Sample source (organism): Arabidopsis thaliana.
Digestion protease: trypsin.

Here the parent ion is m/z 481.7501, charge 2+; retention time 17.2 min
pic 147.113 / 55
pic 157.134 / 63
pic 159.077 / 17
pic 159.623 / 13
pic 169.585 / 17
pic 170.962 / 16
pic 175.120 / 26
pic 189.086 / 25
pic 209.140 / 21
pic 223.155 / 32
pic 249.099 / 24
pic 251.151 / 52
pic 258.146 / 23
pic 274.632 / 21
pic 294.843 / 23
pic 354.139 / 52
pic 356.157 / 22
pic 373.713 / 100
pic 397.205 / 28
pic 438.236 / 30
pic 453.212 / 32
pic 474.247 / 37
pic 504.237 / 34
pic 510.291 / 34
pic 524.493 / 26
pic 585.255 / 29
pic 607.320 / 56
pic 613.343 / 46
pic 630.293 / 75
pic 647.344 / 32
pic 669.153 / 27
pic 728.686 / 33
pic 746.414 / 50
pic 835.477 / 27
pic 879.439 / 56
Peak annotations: 147.113 is y1+ | 189.086 is a2+ | 354.139 is b3+ | 373.713 is y6++ | 397.205 is y3+ | 438.236 is y7++ | 453.212 is b4+ | 510.291 is y4+ | 746.414 is y6+
Top candidate: SEHVLSYK - 98%
Modifications: none; Formula: C43H67N11O14; Intensity explained: 32%; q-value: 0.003; Precursor neutral mass: 961.486 Da